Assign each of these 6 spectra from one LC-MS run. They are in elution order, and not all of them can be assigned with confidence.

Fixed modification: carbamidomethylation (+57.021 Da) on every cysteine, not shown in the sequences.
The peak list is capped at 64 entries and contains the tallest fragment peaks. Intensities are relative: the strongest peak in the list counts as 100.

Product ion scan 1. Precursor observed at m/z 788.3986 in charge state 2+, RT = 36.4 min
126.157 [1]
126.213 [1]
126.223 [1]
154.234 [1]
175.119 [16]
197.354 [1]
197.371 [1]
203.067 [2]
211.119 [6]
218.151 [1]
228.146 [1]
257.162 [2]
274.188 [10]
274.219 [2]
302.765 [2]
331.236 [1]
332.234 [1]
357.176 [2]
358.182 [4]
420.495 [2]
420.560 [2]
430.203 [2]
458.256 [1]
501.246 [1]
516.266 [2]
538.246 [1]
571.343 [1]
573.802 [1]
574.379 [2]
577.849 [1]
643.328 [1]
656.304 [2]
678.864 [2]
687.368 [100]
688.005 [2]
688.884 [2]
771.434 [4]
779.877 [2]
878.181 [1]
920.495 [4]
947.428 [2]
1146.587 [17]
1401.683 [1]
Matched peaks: {"175.119": "y1", "274.188": "y2", "920.495": "y7", "1146.587": "y9", "573.802": "y9^2", "687.368": "y11^2", "203.067": "b2", "430.203": "b4", "656.304": "b6", "947.428": "b8", "538.246": "b9^2", "1401.683": "b12", "257.162": "y2-NH3", "516.266": "y8-H2O^2", "643.328": "y10-NH3^2", "678.864": "y11-NH3^2", "779.877": "prec-NH3^2", "228.146": "internal-AR"}
Assignment: SDARPEYQQQVVR
Est. probability: 0.99
Could also be: none in contention
Species: Drosophila melanogaster

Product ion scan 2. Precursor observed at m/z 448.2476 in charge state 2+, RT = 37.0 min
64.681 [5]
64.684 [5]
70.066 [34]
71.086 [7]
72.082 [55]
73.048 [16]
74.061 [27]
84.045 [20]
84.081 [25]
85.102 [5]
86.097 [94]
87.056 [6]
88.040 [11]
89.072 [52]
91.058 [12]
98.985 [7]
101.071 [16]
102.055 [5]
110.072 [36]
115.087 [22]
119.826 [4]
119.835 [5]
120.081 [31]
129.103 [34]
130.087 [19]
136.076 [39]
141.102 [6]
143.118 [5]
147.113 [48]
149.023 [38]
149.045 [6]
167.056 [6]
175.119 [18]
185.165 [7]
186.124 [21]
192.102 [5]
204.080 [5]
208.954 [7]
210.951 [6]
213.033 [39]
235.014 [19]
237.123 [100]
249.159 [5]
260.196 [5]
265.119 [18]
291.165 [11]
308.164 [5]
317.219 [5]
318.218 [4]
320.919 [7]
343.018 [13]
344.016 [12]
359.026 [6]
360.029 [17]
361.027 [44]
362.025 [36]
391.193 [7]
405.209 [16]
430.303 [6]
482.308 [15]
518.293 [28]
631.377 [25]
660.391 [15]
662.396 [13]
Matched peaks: {"147.113": "y1", "291.165": "y3", "405.209": "y4", "518.293": "y5", "631.377": "y6", "265.119": "b2", "129.103": "y1-H2O", "130.087": "y1-NH3", "74.061": "a1", "237.123": "a2", "84.081": "imm(K-NH3)", "86.097": "imm(L/I)", "87.056": "imm(N)", "136.076": "imm(Y)"}
Assignment: TYILNGSK
Est. probability: 0.99
Could also be: none in contention
Species: Drosophila melanogaster

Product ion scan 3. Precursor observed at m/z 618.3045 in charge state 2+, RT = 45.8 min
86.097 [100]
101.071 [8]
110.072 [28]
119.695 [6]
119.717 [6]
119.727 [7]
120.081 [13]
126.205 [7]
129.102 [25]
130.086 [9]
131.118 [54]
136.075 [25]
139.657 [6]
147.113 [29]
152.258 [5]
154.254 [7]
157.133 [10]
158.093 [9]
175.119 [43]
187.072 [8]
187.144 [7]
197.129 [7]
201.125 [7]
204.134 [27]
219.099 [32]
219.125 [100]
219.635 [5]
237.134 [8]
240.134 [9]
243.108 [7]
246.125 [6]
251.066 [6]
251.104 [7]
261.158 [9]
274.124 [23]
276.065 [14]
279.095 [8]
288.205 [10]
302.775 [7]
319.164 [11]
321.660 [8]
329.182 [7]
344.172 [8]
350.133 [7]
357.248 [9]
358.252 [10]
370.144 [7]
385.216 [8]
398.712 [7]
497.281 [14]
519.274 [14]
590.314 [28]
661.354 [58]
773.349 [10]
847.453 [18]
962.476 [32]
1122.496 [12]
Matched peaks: {"147.113": "y1", "204.134": "y2", "319.164": "y3", "519.274": "y5", "590.314": "y6", "661.354": "y7", "847.453": "y9", "962.476": "y10", "1122.496": "y11", "274.124": "b2", "129.102": "y1-H2O", "130.086": "y1-NH3", "246.125": "a2", "329.182": "internal-SVAA", "86.097": "imm(L/I)"}
Assignment: LCDSVAASLDGK
Est. probability: 0.90
Could also be: none in contention
Species: Drosophila melanogaster

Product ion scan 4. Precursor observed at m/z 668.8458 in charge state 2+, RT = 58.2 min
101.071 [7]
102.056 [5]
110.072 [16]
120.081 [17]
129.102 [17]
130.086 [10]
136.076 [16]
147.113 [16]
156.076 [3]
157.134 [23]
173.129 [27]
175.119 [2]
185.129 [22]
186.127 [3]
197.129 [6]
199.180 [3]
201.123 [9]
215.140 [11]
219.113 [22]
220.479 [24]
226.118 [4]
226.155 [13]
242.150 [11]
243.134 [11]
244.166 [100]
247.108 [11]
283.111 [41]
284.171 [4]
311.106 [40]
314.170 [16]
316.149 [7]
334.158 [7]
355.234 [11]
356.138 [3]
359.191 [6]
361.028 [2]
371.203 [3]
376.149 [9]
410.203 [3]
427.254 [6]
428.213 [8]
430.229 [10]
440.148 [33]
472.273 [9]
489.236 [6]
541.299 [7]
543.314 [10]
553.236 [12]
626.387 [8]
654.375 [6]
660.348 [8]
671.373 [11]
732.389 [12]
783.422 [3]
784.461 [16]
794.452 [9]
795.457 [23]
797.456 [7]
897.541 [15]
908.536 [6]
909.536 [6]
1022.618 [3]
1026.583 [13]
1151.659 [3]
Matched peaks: {"147.113": "y1", "244.166": "y2", "359.191": "y3", "430.229": "y4", "543.314": "y5", "671.373": "y6", "784.461": "y7", "897.541": "y8", "1026.583": "y9", "311.106": "b2", "440.148": "b3", "553.236": "b4", "129.102": "y1-H2O", "130.086": "y1-NH3", "226.155": "y2-H2O", "247.108": "b2-CH4SO", "376.149": "b3-CH4SO", "489.236": "b4-CH4SO", "283.111": "a2", "215.140": "internal-EL-CO", "242.150": "internal-IQ", "243.134": "internal-EL", "355.234": "internal-LIQ", "428.213": "internal-QIAD", "101.071": "imm(Q)", "102.056": "imm(E)", "136.076": "imm(Y)"}
Assignment: M[+15.9949]YELIQIADPK
Est. probability: 0.99
Could also be: none in contention
Species: Drosophila melanogaster
Probably co-isolated: ALEILPNLVSHK, charge 2, m/z 667.40; its peaks: b2 185.129, y2 284.171, b3 314.170, y3 371.203, b4 427.254, y7 794.452

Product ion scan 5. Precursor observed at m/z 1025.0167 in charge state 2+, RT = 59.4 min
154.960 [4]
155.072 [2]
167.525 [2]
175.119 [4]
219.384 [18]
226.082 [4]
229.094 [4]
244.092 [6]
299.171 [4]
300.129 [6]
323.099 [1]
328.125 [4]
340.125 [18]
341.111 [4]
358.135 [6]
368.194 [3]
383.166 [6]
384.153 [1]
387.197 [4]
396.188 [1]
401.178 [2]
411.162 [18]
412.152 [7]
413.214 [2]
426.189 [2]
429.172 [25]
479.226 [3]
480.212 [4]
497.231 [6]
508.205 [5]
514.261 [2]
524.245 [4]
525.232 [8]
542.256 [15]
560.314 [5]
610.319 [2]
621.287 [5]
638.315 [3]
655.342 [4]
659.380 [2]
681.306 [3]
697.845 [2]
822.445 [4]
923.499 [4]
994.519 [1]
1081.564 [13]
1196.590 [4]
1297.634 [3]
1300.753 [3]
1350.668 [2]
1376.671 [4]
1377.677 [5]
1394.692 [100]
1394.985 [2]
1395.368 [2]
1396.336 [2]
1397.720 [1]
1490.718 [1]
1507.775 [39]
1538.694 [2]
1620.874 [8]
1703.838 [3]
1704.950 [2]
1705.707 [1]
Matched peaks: {"175.119": "y1", "560.314": "y5", "659.380": "y6", "822.445": "y7", "923.499": "y8", "994.519": "y9", "1081.564": "y10", "1196.590": "y11", "1297.634": "y12", "1394.692": "y13", "697.845": "y13^2", "1507.775": "y14", "1620.874": "y15", "244.092": "b2", "358.135": "b3", "429.172": "b4", "542.256": "b5", "655.342": "b6", "1376.671": "y13-H2O", "1377.677": "y13-NH3", "226.082": "b2-H2O", "340.125": "b3-H2O", "341.111": "b3-NH3", "411.162": "b4-H2O", "524.245": "b5-H2O", "525.232": "b5-NH3", "638.315": "b6-NH3", "401.178": "a4", "514.261": "a5", "229.094": "internal-NN", "299.171": "internal-NAI", "300.129": "internal-NNA", "413.214": "internal-NNAI"}
Assignment: ENNAILPTDSATYVGNTLR
Est. probability: 0.99
Could also be: none in contention
Species: Drosophila melanogaster

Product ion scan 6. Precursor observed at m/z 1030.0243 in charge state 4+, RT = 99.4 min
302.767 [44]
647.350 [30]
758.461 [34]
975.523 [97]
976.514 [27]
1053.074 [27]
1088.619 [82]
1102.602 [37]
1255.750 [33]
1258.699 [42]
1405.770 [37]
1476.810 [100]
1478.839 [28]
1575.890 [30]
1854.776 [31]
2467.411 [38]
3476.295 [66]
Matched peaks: {"647.350": "y5", "975.523": "y8", "1088.619": "y9", "1258.699": "y11", "1405.770": "y12", "1476.810": "y13", "1575.890": "y14", "1053.074": "y19^2"}
Assignment: VLSEMLDCKPFFFGDEPTTLDVVAFAVLSQLHYLSK
Est. probability: 0.60
Could also be: none in contention

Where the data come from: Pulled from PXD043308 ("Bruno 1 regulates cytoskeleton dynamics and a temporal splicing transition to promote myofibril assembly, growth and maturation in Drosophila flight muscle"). The biological material was derived from Drosophila melanogaster. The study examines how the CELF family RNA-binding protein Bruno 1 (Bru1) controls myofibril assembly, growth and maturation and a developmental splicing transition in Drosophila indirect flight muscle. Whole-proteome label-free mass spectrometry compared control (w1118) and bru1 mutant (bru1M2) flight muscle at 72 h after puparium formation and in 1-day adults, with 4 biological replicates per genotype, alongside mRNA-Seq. Sample conditions: material: flight muscle. The protease used was trypsin. Mass spectrometer Q Exactive HF, fragmentation HCD.